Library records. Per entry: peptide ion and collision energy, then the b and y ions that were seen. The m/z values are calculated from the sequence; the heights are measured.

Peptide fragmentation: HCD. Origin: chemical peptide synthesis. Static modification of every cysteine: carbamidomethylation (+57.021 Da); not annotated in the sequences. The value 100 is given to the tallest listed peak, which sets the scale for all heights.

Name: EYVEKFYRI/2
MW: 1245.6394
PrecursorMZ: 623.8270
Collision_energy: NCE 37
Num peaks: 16
132.102 1 y1
288.203 9 y2
293.113 55 b2
363.719 8 y5++
392.182 5 b3
428.240 3 y6++
451.266 26 y3
477.774 5 y7++
521.224 1 b4
558.280 13 b8++
559.306 5 y8++
598.335 76 y4
726.430 74 y5
855.472 100 y6
954.541 58 y7
1117.604 4 y8

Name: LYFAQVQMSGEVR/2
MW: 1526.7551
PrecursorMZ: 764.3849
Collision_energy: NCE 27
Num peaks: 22
175.119 12 y1
274.187 17 y2
277.155 85 b2
403.230 3 y3
424.223 35 b3
460.251 18 y4
495.260 15 b4
517.258 6 y9++
547.283 35 y5
552.777 2 y10++
623.319 13 b5
626.311 10 y11++
678.324 41 y6
707.843 4 y12++
722.387 11 b6
806.383 100 y7
905.451 77 y8
981.486 2 b8
1033.510 58 y9
1104.547 59 y10
1251.615 45 y11
1414.678 3 y12

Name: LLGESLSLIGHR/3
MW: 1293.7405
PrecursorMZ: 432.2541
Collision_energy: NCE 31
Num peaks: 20
175.119 20 y1
227.175 19 b2
241.645 4 y4++
284.197 5 b3
298.187 2 y5++
312.178 8 y2
341.703 8 y6++
369.199 75 y3
398.245 5 y7++
441.761 15 y8++
482.283 62 y4
500.271 4 b5
506.283 4 y9++
534.793 34 y10++
591.336 10 y11++
595.367 33 y5
682.399 100 y6
795.484 19 y7
882.516 25 y8
1068.580 4 y10

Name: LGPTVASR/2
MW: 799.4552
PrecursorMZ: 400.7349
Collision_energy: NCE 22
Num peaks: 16
171.113 6 b2
175.119 1 y1
216.632 1 y4++
262.151 1 y2
267.156 1 y5++
268.166 1 b3
315.682 100 y6++
333.188 8 y3
344.193 10 y7++
369.213 1 b4
432.257 9 y4
468.282 1 b5
533.304 8 y5
539.319 1 b6
630.357 10 y6
687.378 16 y7

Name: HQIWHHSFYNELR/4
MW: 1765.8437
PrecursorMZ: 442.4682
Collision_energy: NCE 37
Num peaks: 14
175.119 92 y1
266.125 58 b2
283.148 4 b4++
288.203 100 y2
379.209 35 b3
417.246 41 y3
420.207 39 b6++
421.214 3 y6++
463.723 64 b7++
464.730 4 y7++
531.289 64 y4
565.288 17 b4
694.352 13 y5
702.347 74 b5

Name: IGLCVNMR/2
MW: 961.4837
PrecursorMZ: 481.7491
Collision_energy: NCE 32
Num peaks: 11
171.113 16 b2
175.119 19 y1
284.197 2 b3
306.159 2 y2
340.154 10 y5++
396.696 2 y6++
420.202 15 y3
519.271 31 y4
679.301 71 y5
792.385 23 y6
849.407 100 y7

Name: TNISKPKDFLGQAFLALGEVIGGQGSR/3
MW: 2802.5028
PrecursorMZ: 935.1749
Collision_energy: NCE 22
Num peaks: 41
175.119 6 y1
216.098 22 b2
262.151 4 y2
319.172 15 y3
329.182 16 b3
416.214 10 b4
447.231 5 y4
504.252 31 y5
536.791 3 y11++
544.309 6 b5
561.274 72 y6
572.309 5 y12++
628.852 3 y13++
665.362 4 b12++
674.358 49 y7
700.880 10 b13++
702.386 4 y14++
769.457 1 b7
773.426 26 y8
774.414 22 b14++
830.444 3 y17++
830.956 32 b15++
866.475 49 b16++
884.484 2 b8
902.469 24 y9
923.017 68 b17++
951.528 14 b18++
959.490 84 y10
1016.049 17 b19++
1065.583 25 b20++
1072.575 26 y11
1122.125 25 b21++
1130.608 6 y22++
1143.612 20 y12
1144.636 13 b10
1150.636 100 b22++
1238.171 2 y24++
1243.176 2 b24++
1256.696 9 y13
1329.716 3 b12
1403.764 5 y14

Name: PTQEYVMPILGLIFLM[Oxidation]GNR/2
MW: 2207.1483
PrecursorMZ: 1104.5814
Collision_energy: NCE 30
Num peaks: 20
175.119 8 y1
199.108 14 b2
327.166 51 b3
346.183 12 y3
456.209 92 b4
493.219 5 y4
606.303 4 y5
619.272 74 b5
718.341 61 b6
753.371 14 y6
849.381 20 b7
866.455 8 y7
979.539 8 y8
1036.561 23 y9
1149.645 14 y10
1262.729 3 y11
1359.782 100 y12
1490.822 35 y13
1589.891 17 y14
1752.954 3 y15